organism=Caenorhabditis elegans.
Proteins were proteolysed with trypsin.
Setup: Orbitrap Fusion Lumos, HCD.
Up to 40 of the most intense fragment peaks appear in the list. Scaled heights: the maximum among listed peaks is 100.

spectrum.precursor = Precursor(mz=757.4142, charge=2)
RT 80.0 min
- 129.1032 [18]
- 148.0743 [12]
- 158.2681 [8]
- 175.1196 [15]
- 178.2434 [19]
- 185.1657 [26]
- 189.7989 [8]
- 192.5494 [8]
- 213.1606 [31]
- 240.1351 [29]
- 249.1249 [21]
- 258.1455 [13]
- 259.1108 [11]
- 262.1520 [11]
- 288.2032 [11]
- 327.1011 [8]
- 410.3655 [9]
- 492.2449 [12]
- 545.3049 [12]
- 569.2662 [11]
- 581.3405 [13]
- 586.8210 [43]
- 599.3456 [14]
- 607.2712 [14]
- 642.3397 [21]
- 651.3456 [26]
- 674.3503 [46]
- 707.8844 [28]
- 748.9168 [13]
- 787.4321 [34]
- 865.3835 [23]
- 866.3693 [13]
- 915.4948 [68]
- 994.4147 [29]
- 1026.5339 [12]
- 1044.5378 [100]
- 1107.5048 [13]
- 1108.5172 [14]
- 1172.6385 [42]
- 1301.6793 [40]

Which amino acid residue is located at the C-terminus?
Arginine (R)

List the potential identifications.
1) VLEKEQIEQELR (very strong, 99%)

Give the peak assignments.
* 175.12 = y1
* 288.20 = y2
* 545.30 = y4
* 674.35 = y5
* 787.43 = y6
* 915.49 = y7
* 1044.54 = y8
* 1172.64 = y9
* 586.82 = y9^2+
* 1301.68 = y10
* 651.35 = y10^2+
* 707.88 = y11^2+
* 213.16 = b2
* 599.35 = b5
* 1026.53 = y8-18
* 642.34 = y10-18^2+
* 581.34 = b5-18
* 185.17 = a2
* 240.14 = internal EK-18
* 258.15 = internal EK

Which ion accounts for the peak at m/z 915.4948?
m/z 915.4948 is due to y7, that is, the last 7 residues (QIEQELR), charge 1+.